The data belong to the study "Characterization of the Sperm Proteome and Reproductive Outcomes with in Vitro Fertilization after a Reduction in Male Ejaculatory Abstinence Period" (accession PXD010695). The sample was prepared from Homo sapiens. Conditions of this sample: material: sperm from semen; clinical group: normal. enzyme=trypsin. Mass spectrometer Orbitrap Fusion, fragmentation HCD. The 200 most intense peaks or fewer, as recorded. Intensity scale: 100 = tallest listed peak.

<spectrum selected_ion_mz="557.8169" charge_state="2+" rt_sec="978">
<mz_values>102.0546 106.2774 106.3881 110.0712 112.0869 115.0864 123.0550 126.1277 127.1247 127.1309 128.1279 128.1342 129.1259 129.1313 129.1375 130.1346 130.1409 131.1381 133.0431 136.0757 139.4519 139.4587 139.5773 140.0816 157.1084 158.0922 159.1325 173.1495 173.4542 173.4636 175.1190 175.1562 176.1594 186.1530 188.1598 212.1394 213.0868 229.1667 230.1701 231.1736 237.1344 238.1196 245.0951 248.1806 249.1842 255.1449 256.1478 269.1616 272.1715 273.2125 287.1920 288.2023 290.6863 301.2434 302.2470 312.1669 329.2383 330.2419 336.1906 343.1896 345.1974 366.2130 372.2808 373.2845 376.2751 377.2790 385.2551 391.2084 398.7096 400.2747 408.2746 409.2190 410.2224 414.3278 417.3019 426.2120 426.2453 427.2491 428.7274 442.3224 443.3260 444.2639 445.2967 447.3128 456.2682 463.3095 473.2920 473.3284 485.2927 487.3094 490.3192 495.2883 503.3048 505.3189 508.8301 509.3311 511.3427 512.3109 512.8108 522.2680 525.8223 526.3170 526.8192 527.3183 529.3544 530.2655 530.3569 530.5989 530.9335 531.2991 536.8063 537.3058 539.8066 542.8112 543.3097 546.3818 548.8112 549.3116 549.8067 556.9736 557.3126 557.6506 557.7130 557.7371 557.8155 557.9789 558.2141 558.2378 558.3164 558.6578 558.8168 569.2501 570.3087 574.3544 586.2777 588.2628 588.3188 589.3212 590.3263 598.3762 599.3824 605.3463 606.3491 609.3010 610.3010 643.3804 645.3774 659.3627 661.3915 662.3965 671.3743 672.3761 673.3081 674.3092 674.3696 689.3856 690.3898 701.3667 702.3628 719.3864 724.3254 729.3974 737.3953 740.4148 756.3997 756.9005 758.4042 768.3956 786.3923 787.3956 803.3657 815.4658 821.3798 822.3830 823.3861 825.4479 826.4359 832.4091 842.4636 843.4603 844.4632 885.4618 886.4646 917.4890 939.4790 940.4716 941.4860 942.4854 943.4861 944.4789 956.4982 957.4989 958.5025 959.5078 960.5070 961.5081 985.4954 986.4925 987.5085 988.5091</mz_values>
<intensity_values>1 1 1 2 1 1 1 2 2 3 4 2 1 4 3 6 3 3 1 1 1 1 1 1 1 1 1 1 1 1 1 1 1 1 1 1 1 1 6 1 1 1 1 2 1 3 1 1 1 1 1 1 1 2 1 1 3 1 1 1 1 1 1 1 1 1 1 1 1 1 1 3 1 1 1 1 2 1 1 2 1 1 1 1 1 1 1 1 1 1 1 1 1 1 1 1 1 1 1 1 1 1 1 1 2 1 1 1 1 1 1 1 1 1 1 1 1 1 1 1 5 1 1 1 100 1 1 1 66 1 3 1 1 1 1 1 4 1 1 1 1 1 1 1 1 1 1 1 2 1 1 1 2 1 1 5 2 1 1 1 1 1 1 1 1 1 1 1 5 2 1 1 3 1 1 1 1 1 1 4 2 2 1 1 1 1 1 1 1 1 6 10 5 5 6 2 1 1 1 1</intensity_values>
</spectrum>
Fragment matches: y1 at 175.12; y2 at 272.17; y4 at 426.25; y5 at 586.28; y6 at 673.31; y7 at 786.39; b1 at 329.24; b2 at 442.32; b3 at 529.35; b4 at 689.39; b6 at 843.46; y1-H2O at 157.11; y1-NH3 at 158.09; y2-NH3 at 255.14; y3-NH3 at 312.17; y4-NH3 at 409.22; y5-NH3 at 569.25; b3-H2O at 511.34; b4-H2O at 671.37; b6-H2O at 825.45; a1 at 301.24; a2 at 414.33; a4 at 661.39; a6 at 815.47; precursor-H2O^2 at 548.81; precursor^2 at 557.82; immonium R-NH3 at 112.09; immonium C(cam) at 133.04; whole tag at 230.17; tag reporter at 126.13; tag reporter at 127.12; tag reporter at 127.13; tag reporter at 128.13; tag reporter at 128.13; tag reporter at 129.13; tag reporter at 129.13; tag reporter at 129.14; tag reporter at 130.13; tag reporter at 130.14; tag reporter at 131.14; whole tag 13C at 231.17; y2-NH3 13C at 256.15; a1 13C at 302.25; b1 13C at 330.24; y4-NH3 13C at 410.22; y4 13C at 427.25; b2 13C at 443.33; b3 13C at 530.36; precursor-H2O^2 13C at 549.31; a4 13C at 662.40; b4-H2O 13C at 672.38; y6 13C at 674.31; b4 13C at 690.39; y7 13C at 787.40; b6 13C at 844.46
Candidates: {"[+229.1629]-VLSC[+57.0215]PGPR": 0.99}
PTMs: a TMT 6/10/11-plex tag on the N-terminus and carbamidomethylation on C4
Formula: C45[13C]4H84N13[15N]O13S
Theoretical neutral mass: 1113.6168 Da
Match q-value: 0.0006
Source protein: Protein phosphatase 1 regulatory subunit 3G (PPP1R3G, B7ZBB8)
Species: Homo sapiens
Neutral mass: 1113.619 Da